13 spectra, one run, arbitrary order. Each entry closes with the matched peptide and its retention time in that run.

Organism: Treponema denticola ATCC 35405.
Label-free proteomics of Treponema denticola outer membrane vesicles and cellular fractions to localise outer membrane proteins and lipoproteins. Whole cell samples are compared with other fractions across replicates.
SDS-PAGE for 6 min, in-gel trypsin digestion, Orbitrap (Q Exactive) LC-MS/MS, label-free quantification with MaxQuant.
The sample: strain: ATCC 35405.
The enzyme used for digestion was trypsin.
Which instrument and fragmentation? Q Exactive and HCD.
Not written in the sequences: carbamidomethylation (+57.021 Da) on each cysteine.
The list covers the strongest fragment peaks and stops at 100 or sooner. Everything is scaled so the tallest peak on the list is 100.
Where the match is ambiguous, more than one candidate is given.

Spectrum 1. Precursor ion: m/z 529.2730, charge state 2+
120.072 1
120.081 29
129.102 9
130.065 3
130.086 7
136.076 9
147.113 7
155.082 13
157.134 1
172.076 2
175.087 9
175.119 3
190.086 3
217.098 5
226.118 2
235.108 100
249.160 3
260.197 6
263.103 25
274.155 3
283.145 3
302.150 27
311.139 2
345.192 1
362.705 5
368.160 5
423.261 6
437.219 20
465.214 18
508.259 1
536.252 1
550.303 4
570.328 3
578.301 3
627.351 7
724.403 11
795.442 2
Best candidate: DFAPGFYIK
Assignment confidence: very strong
Ion assignments:
mz,ion
120.08,imm. F
129.10,y1-H2O+
130.09,y1-NH3+
136.08,imm. Y
147.11,y1+
155.08,PG internal
226.12,APG internal
235.11,a2+
260.20,y2+
263.10,b2+
283.15,FY-CO internal
302.15,PGF internal
311.14,FY internal
362.71,y6++
368.16,GFY internal
423.26,y3+
465.21,PGFY internal
570.33,y4+
578.30,PGFYI internal
627.35,y5+
724.40,y6+
795.44,y7+
Retention time: 72.2 min

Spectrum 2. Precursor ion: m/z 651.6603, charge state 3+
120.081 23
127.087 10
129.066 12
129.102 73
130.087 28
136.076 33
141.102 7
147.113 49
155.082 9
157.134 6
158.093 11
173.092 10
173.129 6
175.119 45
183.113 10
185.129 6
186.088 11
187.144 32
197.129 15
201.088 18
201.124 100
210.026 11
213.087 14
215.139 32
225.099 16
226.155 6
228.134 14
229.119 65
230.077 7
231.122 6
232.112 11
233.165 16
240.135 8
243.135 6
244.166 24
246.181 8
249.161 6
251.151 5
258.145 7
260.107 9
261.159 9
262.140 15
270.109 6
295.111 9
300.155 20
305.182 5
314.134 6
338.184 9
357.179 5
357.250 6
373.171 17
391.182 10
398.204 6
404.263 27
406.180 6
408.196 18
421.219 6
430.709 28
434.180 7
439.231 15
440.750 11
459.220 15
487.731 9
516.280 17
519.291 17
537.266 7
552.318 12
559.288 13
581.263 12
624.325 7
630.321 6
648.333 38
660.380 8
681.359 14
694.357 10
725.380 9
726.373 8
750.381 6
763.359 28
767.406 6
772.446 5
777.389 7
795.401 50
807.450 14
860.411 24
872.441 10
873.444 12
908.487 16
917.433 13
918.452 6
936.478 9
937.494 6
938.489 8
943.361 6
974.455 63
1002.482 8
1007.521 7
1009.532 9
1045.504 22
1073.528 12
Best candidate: TLSHLENLAGGPDEDTKR
Assignment confidence: very strong
Ion assignments:
mz,ion
158.09,y1-NH3+
175.12,y1+
186.09,AGG internal
187.14,a2+
197.13,b2-H2O+
215.14,b2+
270.11,GPD internal
338.18,LSH internal
357.18,LEN internal
398.20,b7++
404.26,y3+
421.22,b4-H2O+
430.71,y7++
439.23,b4+
459.22,y8++
487.73,y9++
519.29,y4+
552.32,b5+
630.32,y5-H2O+
648.33,y5+
681.36,b6+
763.36,y6+
767.41,a7+
777.39,b7-H2O+
795.40,b7+
860.41,y7+
908.49,b8+
917.43,y8+
974.46,y9+
Retention time: 43.5 min

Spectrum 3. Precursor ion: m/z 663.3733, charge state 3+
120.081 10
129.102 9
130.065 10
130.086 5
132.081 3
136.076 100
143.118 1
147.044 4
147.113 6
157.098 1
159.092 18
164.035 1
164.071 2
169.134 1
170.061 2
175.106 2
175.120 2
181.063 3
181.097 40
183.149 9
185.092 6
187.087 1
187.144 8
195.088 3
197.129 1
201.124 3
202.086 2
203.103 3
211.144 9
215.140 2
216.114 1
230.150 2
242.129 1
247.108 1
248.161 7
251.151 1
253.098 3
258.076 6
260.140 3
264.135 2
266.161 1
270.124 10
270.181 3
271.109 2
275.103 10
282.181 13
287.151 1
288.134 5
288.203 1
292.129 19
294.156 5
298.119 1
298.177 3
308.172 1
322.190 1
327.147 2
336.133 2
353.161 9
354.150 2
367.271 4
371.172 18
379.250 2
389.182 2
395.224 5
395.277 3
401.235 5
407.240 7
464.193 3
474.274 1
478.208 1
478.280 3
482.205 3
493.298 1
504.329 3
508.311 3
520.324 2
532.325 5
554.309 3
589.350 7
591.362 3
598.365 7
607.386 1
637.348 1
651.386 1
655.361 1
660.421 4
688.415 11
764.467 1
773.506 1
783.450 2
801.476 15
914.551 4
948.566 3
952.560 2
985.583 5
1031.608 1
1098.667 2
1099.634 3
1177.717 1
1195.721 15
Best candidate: YQWTTIPLAIHGVIFTK
Assignment confidence: very strong
Ion assignments:
mz,ion
120.08,imm. F
129.10,y1-H2O+
130.09,y1-NH3+
136.08,imm. Y
147.11,y1+
157.10,GV internal
159.09,imm. W
175.11,TT-CO internal
183.15,IP-CO internal
185.09,TT-H2O internal
187.14,TI-CO internal
195.09,HG internal
197.13,TI-H2O internal
203.10,TT internal
211.14,IP internal
215.14,TI internal
230.15,y2-H2O+
248.16,y2+
251.15,IH internal
260.14,WT-CO internal
264.14,a2+
270.12,WT-H2O internal
270.18,GVI internal
275.10,b2-NH3+
282.18,PLA internal
288.13,WT internal
292.13,b2+
294.16,HGV internal
308.17,IHG internal
322.19,AIH internal
371.17,WTT-H2O internal
389.18,WTT internal
401.24,y7++
407.24,IHGV internal
478.21,b3+
493.30,y9++
508.31,y4+
532.33,PLAIH internal
589.35,PLAIHG internal
598.37,y11++
607.39,y5+
783.45,y7-H2O+
914.55,y8+
985.58,y9+
1098.67,y10+
1177.72,y11-H2O+
1195.72,y11+
Retention time: 78.1 min

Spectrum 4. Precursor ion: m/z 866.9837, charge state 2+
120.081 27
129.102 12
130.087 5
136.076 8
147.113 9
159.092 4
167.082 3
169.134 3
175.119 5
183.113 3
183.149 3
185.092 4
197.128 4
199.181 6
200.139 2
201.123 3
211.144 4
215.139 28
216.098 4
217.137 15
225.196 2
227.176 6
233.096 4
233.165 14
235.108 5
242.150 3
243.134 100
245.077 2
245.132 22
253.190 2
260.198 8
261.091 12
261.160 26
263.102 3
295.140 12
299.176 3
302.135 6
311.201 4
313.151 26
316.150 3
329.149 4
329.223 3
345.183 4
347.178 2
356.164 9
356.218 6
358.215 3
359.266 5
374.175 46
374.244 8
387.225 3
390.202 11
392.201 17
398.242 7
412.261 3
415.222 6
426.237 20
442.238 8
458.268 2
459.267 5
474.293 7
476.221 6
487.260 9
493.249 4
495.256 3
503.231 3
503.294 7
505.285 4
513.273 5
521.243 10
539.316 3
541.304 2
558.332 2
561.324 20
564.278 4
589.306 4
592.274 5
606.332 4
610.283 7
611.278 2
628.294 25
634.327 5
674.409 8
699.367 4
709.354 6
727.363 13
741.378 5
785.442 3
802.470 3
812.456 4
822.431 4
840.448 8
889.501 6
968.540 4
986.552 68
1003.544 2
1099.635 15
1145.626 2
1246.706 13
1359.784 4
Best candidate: IEMLFLPSQISDVLK
Assignment confidence: very strong
Ion assignments:
mz,ion
120.08,imm. F
129.10,y1-H2O+
130.09,y1-NH3+
147.11,y1+
167.08,PS-H2O internal
183.11,IS-H2O internal
183.15,LP-CO internal
185.09,PS internal
201.12,IS internal
211.14,LP internal
215.14,a2+
216.10,SQ internal
217.14,ML-CO internal
233.10,EM-CO internal
233.17,LF-CO internal
242.15,QI internal
243.13,b2+
245.13,ML internal
260.20,y2+
261.09,EM internal
261.16,LF internal
295.14,PSQ-H2O internal
302.14,SDV internal
313.15,PSQ internal
316.15,ISD internal
356.16,b3-H2O+
358.22,FLP internal
359.27,y3+
374.18,b3+
374.24,LFL internal
392.20,MLF internal
415.22,ISDV internal
426.24,LPSQ internal
459.27,a4+
474.29,y4+
487.26,b4+
505.29,MLFL internal
521.24,EMLF internal
561.32,y5+
606.33,a5+
628.29,PSQISD internal
634.33,b5+
674.41,y6+
785.44,y7-NH3+
802.47,y7+
889.50,y8+
968.54,y9-H2O+
986.55,y9+
1099.64,y10+
1246.71,y11+
1359.78,y12+
Retention time: 81.0 min

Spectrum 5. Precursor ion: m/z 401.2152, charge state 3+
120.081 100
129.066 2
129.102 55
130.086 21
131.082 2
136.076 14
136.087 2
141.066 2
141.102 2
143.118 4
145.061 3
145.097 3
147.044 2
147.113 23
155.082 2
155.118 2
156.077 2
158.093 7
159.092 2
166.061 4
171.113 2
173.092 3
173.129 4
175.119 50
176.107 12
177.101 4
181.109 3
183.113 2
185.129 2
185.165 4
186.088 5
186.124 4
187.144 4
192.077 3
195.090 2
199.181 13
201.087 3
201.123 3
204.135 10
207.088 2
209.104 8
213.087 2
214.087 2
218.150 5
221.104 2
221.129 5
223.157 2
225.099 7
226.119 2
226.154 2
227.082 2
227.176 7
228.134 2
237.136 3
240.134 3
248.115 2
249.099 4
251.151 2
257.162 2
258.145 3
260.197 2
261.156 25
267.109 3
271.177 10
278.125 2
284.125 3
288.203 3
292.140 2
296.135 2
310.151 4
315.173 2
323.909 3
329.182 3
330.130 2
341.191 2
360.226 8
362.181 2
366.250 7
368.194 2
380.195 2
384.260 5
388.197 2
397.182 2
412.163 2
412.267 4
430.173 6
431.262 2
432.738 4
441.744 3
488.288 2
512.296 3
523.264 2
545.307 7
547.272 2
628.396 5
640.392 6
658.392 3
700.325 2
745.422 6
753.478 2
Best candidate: FTAHSLGGAVGGK
Assignment confidence: very strong
Ion assignments:
mz,ion
120.08,imm. F
129.10,y1-H2O+
130.09,y1-NH3+
131.08,y3++
147.11,y1+
186.09,GGA internal
186.12,y2-H2O+
204.14,y2+
221.13,a2+
228.13,LGG internal
240.13,SLG-H2O internal
258.15,SLG internal
261.16,y3+
278.13,AHS-H2O internal
292.14,TAH-H2O internal
296.14,AHS internal
310.15,TAH internal
360.23,y4+
397.18,TAHS internal
431.26,y5+
432.74,y10-H2O++
441.74,y10++
488.29,y6+
545.31,y7+
658.39,y8+
745.42,y9+
Retention time: 35.0 min

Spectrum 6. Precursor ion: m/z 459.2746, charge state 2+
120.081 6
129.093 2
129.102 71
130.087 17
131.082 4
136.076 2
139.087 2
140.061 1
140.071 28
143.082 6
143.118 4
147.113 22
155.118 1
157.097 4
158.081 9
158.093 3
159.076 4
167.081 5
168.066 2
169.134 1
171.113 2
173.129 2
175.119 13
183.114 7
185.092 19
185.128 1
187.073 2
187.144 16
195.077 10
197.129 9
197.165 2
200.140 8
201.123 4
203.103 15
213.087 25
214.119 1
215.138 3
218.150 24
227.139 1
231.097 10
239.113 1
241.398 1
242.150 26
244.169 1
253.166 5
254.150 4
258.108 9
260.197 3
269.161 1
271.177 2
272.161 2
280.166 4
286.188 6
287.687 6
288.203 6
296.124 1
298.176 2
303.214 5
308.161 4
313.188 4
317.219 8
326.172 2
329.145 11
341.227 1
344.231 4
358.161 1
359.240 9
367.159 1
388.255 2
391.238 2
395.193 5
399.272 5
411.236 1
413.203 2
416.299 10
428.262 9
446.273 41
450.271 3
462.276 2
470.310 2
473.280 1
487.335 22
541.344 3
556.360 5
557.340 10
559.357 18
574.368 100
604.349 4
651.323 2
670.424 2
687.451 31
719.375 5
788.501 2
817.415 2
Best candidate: ETISALRK
Assignment confidence: very strong
Ion assignments:
mz,ion
129.10,y1-H2O+
130.09,y1-NH3+
147.11,y1+
203.10,a2+
213.09,b2-H2O+
231.10,b2+
244.17,y4++
254.15,ISA-H2O internal
272.16,ISA internal
286.19,y2-NH3+
287.69,y5++
303.21,y2+
326.17,b3-H2O+
341.23,ALR internal
344.23,y6++
399.27,y3-NH3+
413.20,b4-H2O+
416.30,y3+
428.26,SALR internal
450.27,parent-H2O++
470.31,y4-NH3+
487.34,y4+
556.36,y5-H2O+
557.34,y5-NH3+
574.37,y5+
670.42,y6-NH3+
687.45,y6+
788.50,y7+
Probable co-eluting peptide: AKDAAAMLK, charge 2, m/z 459.76; its peaks: b2+ 200.14, y2+ 260.20, y3+ 391.24, y4+ 462.28, y6+ 604.35, y7+ 719.38
Retention time: 27.2 min

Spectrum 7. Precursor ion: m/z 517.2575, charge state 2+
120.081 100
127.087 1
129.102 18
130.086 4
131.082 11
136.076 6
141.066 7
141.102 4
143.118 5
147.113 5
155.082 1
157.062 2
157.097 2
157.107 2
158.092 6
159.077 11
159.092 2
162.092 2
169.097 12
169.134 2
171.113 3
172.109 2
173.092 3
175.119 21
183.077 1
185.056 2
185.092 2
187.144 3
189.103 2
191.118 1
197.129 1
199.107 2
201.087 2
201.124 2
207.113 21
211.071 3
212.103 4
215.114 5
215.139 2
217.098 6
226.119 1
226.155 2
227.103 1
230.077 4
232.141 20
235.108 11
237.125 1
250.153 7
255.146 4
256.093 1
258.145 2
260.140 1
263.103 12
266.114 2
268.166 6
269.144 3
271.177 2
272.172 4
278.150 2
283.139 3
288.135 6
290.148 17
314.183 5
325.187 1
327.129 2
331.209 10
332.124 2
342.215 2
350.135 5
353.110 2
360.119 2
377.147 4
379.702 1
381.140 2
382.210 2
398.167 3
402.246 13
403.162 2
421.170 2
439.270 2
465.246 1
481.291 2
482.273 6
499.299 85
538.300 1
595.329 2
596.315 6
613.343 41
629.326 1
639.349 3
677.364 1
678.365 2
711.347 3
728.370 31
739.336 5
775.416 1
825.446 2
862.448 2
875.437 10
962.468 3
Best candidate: ASFDNPAVGR
Assignment confidence: very strong
Ion assignments:
mz,ion
120.08,imm. F
129.10,VG-CO internal
131.08,a2+
141.07,b2-H2O+
141.10,PA-CO internal
143.12,AV-CO internal
157.10,VG internal
157.11,y1-H2O+
158.09,y1-NH3+
159.08,b2+
169.10,PA internal
171.11,AV internal
175.12,y1+
207.11,SF-CO internal
212.10,NP internal
215.11,y2-NH3+
217.10,SF-H2O internal
230.08,DN internal
232.14,y2+
235.11,SF internal
250.15,y5++
263.10,FD internal
268.17,PAV internal
278.15,a3+
283.14,NPA internal
288.14,b3-H2O+
314.18,y3-NH3+
325.19,PAVG internal
327.13,DNP internal
331.21,y3+
332.12,SFD-H2O internal
350.14,SFD internal
377.15,FDN internal
382.21,NPAV internal
398.17,DNPA internal
402.25,y4+
403.16,b4-H2O+
421.17,b4+
482.27,y5-NH3+
499.30,y5+
596.32,y6-NH3+
613.34,y6+
711.35,y7-NH3+
728.37,y7+
875.44,y8+
962.47,y9+
Retention time: 36.4 min

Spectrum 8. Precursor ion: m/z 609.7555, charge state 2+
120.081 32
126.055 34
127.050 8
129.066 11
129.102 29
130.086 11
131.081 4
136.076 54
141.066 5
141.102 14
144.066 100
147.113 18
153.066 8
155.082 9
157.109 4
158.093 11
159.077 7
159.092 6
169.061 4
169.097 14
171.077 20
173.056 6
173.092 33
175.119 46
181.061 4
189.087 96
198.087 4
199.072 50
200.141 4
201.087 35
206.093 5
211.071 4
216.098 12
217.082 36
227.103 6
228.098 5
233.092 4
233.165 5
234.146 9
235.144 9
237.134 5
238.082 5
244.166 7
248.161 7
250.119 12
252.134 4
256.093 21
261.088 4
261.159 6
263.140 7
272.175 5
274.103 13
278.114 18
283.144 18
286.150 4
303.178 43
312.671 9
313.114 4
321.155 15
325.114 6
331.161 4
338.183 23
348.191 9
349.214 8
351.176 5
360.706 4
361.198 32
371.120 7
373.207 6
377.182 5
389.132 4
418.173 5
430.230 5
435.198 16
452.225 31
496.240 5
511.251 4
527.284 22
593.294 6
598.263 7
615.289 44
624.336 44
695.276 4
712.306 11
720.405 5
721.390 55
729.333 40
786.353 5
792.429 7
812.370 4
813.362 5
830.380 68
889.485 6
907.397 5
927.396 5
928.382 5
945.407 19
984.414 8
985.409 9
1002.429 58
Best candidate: DTGDTNYNYR
Assignment confidence: very strong
Ion assignments:
mz,ion
131.08,TG-CO internal
136.08,imm. Y
141.07,TG-H2O internal
157.11,y1-H2O+
158.09,y1-NH3+
159.08,TG internal
173.06,GD internal
175.12,y1+
189.09,a2+
198.09,TN-H2O internal
199.07,b2-H2O+
216.10,TN internal
217.08,b2+
250.12,NY-CO internal
256.09,b3-H2O+
274.10,b3+
278.11,NY internal
321.16,y2-NH3+
338.18,y2+
371.12,b4-H2O+
389.13,b4+
435.20,y3-NH3+
452.23,y3+
598.26,y4-NH3+
615.29,y4+
712.31,y5-NH3+
729.33,y5+
812.37,y6-H2O+
830.38,y6+
927.40,y7-H2O+
928.38,y7-NH3+
945.41,y7+
984.41,y8-H2O+
985.41,y8-NH3+
1002.43,y8+
Retention time: 28.1 min

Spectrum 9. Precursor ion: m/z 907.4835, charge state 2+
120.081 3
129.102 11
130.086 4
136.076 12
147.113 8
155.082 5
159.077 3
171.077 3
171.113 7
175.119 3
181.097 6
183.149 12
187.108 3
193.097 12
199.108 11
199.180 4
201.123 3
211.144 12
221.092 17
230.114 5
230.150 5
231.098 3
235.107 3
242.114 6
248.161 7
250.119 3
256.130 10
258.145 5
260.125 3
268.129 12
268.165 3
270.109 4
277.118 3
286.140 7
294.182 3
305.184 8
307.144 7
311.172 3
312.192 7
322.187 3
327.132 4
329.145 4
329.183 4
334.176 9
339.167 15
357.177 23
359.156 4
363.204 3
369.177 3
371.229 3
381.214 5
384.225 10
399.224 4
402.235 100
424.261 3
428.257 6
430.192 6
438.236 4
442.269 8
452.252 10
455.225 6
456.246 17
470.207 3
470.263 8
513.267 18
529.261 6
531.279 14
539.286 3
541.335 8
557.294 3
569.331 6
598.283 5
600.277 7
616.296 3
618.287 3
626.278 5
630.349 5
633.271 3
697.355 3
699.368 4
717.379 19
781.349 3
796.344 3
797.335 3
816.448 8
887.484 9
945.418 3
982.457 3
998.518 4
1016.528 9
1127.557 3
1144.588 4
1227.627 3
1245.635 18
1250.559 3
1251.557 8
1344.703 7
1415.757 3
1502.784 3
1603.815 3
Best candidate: LPTSAVTQEAVSVEPGTK
Assignment confidence: very strong
Ion assignments:
mz,ion
129.10,y1-H2O+
130.09,y1-NH3+
147.11,y1+
155.08,PG internal
159.08,SA internal
171.11,AV internal
181.10,PT-H2O internal
183.15,a2+
187.11,VS internal
199.11,PT internal
201.12,VT internal
211.14,b2+
230.11,TQ internal
230.15,y2-H2O+
242.11,TSA-H2O internal
248.16,y2+
256.13,PGT internal
258.15,SAV internal
260.13,TSA internal
268.13,PTS-H2O internal
286.14,PTS internal
294.18,b3-H2O+
305.18,y3+
311.17,VTQ-H2O internal
312.19,b3+
329.15,QEA internal
329.18,VTQ internal
357.18,PTSA internal
359.16,TQE internal
371.23,a4+
381.21,b4-H2O+
384.23,y4-H2O+
399.22,b4+
402.24,y4+
430.19,TQEA internal
442.27,a5+
452.25,b5-H2O+
456.25,PTSAV internal
470.26,b5+
513.27,y5-H2O+
531.28,y5+
541.34,a6+
557.29,PTSAVT internal
569.33,b6+
630.35,y6+
699.37,y7-H2O+
717.38,y7+
816.45,y8+
887.48,y9+
998.52,b10+
1016.53,y10+
1127.56,y11-NH3+
1144.59,y11+
1227.63,y12-H2O+
1245.64,y12+
1344.70,y13+
1502.78,y15+
1603.82,y16+
Retention time: 57.1 min

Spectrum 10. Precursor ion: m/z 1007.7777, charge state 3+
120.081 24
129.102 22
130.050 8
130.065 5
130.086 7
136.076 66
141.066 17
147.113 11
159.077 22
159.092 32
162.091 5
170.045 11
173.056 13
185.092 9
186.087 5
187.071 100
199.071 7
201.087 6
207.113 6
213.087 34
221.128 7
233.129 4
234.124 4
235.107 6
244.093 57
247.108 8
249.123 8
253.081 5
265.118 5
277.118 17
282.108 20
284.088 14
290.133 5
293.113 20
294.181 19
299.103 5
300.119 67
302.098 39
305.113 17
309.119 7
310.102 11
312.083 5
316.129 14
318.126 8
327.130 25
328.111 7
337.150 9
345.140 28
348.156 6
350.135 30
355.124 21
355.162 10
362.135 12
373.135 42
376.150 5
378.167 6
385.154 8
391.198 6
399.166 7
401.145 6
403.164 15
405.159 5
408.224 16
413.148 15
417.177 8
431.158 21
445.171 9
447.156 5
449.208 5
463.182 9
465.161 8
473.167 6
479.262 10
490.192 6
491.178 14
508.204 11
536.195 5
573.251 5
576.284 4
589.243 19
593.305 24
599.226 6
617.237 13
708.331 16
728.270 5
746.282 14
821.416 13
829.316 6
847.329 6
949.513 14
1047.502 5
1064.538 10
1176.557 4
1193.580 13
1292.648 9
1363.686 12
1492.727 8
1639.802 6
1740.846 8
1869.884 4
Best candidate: ADGEYPDSMWETFEAVEDKLDNANFK
Assignment confidence: very strong
Ion assignments:
mz,ion
120.08,imm. F
129.10,y1-H2O+
130.09,y1-NH3+
136.08,imm. Y
147.11,y1+
159.08,a2+
159.09,imm. W
173.06,DG internal
185.09,PD-CO internal
186.09,NA internal
187.07,b2+
201.09,EA internal
213.09,PD internal
221.13,TF-CO internal
244.09,b3+
249.12,TF internal
265.12,EY-CO internal
277.12,FE internal
282.11,PDS-H2O internal
284.09,DGE-H2O internal
290.13,MW-CO internal
293.11,EY internal
294.18,y2+
300.12,PDS internal
302.10,DGE internal
316.13,WE internal
318.13,MW internal
345.14,a4+
348.16,FEA internal
350.14,GEY internal
355.12,b4-H2O+
373.14,b4+
376.15,YPD internal
378.17,ETF internal
391.20,y3-NH3+
399.17,WET-H2O internal
405.16,SMW internal
408.22,y3+
417.18,WET internal
431.16,PDSM internal
463.18,YPDS internal
465.16,DGEY internal
479.26,y4+
508.20,a5+
536.20,b5+
593.31,y5+
617.24,PDSMW internal
708.33,y6+
746.28,PDSMWE internal
821.42,y7+
949.51,y8+
1047.50,y9-NH3+
1064.54,y9+
1176.56,y10-NH3+
1193.58,y10+
1292.65,y11+
1363.69,y12+
1492.73,y13+
1639.80,y14+
1740.85,y15+
1869.88,y16+
Retention time: 79.8 min

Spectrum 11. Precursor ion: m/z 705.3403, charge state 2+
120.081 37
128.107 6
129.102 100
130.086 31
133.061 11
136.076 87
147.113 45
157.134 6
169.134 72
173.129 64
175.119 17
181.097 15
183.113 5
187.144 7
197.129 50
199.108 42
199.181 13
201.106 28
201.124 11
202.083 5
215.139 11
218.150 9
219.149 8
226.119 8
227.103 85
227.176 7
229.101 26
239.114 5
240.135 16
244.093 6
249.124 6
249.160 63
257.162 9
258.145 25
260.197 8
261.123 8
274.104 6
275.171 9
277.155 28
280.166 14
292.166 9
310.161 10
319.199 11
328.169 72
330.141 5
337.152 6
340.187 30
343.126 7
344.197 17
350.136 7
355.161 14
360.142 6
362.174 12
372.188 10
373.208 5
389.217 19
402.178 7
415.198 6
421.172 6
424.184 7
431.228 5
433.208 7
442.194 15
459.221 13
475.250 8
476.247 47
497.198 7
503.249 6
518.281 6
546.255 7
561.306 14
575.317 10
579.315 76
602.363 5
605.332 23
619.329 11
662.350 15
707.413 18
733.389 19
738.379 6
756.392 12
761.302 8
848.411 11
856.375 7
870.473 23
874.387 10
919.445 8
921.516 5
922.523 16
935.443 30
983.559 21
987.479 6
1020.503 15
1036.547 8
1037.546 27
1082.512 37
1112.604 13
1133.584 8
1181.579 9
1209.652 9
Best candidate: MPVFSDASVSNQK
Assignment confidence: very strong
Ion assignments:
mz,ion
120.08,imm. F
129.10,y1-H2O+
130.09,y1-NH3+
147.11,y1+
201.11,a2+
229.10,b2+
257.16,y2-H2O+
258.15,y2-NH3+
274.10,SDA internal
275.17,y2+
310.16,b3-H2O+
328.17,b3+
330.14,SNQ internal
344.20,PVF internal
350.14,FSD internal
372.19,y3-NH3+
389.22,y3+
421.17,FSDA internal
431.23,PVFS internal
459.22,y4-NH3+
476.25,y4+
546.26,PVFSD internal
575.32,y5+
662.35,y6+
733.39,y7+
848.41,y8+
935.44,y9+
1082.51,y10+
1181.58,y11+
Retention time: 51.0 min

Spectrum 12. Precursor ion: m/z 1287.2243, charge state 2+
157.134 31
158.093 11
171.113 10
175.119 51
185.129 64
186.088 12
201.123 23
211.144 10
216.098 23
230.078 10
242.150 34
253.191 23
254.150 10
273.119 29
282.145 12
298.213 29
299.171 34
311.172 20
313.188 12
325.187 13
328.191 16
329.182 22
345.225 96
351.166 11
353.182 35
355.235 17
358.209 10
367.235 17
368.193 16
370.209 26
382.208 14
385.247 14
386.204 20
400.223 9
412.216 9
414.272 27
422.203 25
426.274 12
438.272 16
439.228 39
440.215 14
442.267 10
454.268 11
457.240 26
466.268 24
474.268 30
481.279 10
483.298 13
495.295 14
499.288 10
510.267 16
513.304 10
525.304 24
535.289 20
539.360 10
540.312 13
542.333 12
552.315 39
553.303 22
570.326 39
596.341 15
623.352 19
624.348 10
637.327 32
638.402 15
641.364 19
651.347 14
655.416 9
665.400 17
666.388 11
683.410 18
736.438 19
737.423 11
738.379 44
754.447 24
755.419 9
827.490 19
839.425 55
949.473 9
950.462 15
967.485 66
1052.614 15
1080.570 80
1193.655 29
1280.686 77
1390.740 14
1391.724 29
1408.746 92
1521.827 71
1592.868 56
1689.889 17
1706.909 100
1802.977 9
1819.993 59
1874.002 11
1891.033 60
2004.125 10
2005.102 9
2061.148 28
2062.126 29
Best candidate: ALLSQGLALNAIQSIIQTTYEGLR
Assignment confidence: very strong
Ion assignments:
mz,ion
157.13,a2+
158.09,y1-NH3+
171.11,GL internal
175.12,y1+
185.13,b2+
186.09,QG internal
201.12,LS internal
216.10,SQ internal
242.15,IQ internal
273.12,SQG internal
298.21,b3+
299.17,QGL internal
311.17,LSQ-H2O internal
313.19,AIQ internal
329.18,LSQ internal
345.23,y3+
355.24,IIQ internal
367.24,b4-H2O+
370.21,QGLA internal
385.25,b4+
386.20,LSQG internal
400.22,AIQS internal
442.27,LLSQ internal
457.24,y4-NH3+
474.27,y4+
495.30,b5-H2O+
513.30,b5+
542.33,a6+
552.32,b6-H2O+
553.30,b6-NH3+
570.33,b6+
637.33,y5+
655.42,a7+
665.40,b7-H2O+
666.39,b7-NH3+
683.41,b7+
736.44,b8-H2O+
737.42,b8-NH3+
738.38,y6+
754.45,b8+
839.43,y7+
949.47,y8-H2O+
950.46,y8-NH3+
967.49,y8+
1052.61,b11+
1080.57,y9+
1193.66,y10+
1280.69,y11+
1390.74,y12-H2O+
1391.72,y12-NH3+
1408.75,y12+
1521.83,y13+
1592.87,y14+
1689.89,y15-NH3+
1706.91,y15+
1802.98,y16-NH3+
1819.99,y16+
1874.00,y17-NH3+
1891.03,y17+
2004.13,y18+
2061.15,y19+
Retention time: 83.6 min

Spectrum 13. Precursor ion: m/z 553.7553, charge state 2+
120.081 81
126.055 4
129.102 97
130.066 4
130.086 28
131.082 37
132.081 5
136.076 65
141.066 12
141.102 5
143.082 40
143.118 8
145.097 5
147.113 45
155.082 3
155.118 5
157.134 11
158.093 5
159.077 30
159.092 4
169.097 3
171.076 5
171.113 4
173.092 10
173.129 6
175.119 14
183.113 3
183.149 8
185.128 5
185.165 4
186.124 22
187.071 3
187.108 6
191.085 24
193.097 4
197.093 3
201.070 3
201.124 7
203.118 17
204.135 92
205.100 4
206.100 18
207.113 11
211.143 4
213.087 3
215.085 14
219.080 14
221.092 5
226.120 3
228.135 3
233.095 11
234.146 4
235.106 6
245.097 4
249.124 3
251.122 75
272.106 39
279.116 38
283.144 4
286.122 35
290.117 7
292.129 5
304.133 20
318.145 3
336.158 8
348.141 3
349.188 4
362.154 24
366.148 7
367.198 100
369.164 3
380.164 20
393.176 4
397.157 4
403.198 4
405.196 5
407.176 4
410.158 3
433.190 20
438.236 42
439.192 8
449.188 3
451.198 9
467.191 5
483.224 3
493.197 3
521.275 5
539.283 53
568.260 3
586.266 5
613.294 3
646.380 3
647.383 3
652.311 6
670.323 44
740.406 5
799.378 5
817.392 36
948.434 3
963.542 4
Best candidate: ASMFMTAYGK
Assignment confidence: very strong
Ion assignments:
mz,ion
120.08,imm. F
129.10,y1-H2O+
130.09,y1-NH3+
131.08,a2+
136.08,imm. Y
141.07,b2-H2O+
145.10,TA-CO internal
147.11,y1+
155.08,TA-H2O internal
159.08,b2+
173.09,TA internal
186.12,y2-H2O+
187.11,y2-NH3+
191.09,SM-CO internal
193.10,YG-CO internal
201.07,SM-H2O internal
204.14,y2+
205.10,MT-CO internal
207.11,AY-CO internal
215.09,MT-H2O internal
219.08,SM internal
221.09,YG internal
233.10,MT internal
235.11,AY internal
251.12,MF-CO internal
272.11,b3-H2O+
279.12,MF internal
286.12,MTA-H2O internal
290.12,b3+
292.13,AYG internal
304.13,MTA internal
318.15,TAY-H2O internal
336.16,TAY internal
348.14,SMF-H2O internal
349.19,y3-H2O+
362.15,FMT-H2O internal
366.15,SMF internal
367.20,y3+
380.16,FMT internal
393.18,TAYG internal
410.16,MFM internal
438.24,y4+
521.28,y5-H2O+
539.28,y5+
652.31,y6-H2O+
670.32,y6+
799.38,y7-H2O+
817.39,y7+
948.43,y8+
Retention time: 54.4 min